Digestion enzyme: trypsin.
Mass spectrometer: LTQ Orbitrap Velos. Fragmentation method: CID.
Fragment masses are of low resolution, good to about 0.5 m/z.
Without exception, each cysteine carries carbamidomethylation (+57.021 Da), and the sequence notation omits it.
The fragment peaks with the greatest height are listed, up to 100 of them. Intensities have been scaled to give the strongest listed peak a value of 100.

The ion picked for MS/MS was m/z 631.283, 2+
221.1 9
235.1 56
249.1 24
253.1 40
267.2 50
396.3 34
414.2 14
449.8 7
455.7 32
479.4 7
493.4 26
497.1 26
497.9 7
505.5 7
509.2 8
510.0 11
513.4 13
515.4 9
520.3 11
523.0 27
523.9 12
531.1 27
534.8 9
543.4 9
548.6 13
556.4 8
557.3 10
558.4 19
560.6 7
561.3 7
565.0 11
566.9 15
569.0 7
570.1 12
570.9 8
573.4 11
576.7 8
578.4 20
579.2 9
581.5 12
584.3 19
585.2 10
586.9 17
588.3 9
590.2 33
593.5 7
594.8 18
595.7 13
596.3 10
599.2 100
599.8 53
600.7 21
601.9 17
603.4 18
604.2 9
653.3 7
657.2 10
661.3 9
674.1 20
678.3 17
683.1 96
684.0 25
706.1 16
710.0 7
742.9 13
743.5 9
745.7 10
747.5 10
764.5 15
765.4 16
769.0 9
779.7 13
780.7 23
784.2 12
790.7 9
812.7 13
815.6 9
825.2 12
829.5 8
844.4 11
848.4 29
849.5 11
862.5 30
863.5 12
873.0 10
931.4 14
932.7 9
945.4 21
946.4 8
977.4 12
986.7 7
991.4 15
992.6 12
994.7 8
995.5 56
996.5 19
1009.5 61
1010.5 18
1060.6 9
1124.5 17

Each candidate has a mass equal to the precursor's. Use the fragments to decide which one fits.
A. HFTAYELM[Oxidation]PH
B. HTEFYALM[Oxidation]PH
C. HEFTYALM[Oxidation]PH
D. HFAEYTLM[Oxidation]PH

Candidate C.

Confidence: 0.99
Peak identities:
235.1  y2-H2O
249.1  b2-H2O
253.1  y2
267.2  b2
396.3  b3-H2O
414.2  b3
505.5  b8 2+
513.4  y4
515.4  b4
584.3  y5
678.3  b5
747.5  y6
844.4  b7-H2O
848.4  y7
849.5  y7 iso1
862.5  b7
863.5  b7 iso1
995.5  y8
996.5  y8 iso1
1009.5  b8
1010.5  b8 iso1
1124.5  y9